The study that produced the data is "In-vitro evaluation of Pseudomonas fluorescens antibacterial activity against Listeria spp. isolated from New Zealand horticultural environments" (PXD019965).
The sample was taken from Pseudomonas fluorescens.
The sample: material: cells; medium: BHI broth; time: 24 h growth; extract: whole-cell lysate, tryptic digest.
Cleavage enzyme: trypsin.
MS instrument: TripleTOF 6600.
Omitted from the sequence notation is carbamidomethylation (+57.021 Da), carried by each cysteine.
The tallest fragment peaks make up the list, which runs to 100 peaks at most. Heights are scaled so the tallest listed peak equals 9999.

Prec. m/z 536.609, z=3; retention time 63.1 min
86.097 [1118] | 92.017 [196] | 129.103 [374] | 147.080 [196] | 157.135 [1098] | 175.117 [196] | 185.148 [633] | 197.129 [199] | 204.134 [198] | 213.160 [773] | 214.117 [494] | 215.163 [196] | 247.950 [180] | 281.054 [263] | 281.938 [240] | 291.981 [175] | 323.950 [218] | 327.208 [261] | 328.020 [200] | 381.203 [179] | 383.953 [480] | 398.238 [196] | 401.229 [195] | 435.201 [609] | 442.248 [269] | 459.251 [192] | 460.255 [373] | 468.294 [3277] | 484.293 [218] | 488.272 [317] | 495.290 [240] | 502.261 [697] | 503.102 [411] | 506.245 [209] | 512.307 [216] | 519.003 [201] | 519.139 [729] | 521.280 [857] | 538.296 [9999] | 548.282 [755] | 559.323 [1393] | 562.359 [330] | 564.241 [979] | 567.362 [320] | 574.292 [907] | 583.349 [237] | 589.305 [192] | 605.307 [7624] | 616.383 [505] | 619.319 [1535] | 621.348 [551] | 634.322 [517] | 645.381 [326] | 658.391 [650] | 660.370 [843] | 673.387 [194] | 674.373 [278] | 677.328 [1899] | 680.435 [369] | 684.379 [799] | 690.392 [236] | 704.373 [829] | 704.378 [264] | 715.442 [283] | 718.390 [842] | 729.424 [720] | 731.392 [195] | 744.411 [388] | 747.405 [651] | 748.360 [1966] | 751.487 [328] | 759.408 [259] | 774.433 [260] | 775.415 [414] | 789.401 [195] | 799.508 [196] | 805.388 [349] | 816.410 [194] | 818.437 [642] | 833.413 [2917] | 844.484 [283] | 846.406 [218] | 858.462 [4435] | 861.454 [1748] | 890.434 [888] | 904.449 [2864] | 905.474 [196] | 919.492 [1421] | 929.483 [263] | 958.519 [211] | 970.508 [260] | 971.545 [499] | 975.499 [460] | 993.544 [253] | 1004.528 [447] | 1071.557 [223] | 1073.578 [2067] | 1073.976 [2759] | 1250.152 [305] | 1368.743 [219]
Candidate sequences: {"YRDLAVDAVGLCAGK": 0.99}
Molecular formula: C69H114N20O22S | Calculated mass: 1606.8137 Da | Intensity explained: 27% | Bond coverage: 8 of 14 | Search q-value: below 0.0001 | Measured neutral mass: 1606.805 Da | Order taken from the database: Y1-D3, G10-A13, G14-K15
Peak annotations:
86.10: imm L/I
129.10: y(1)-H2O
204.13: y(2)
435.20: b(3)
502.26: b(9)(2+)
548.28: b(4)
605.31: y(6)
619.32: b(5)
690.39: a(6)
704.38: y(7)
718.39: b(6)
775.42: y(8)
833.41: b(7)
890.43: y(9)
904.45: b(8)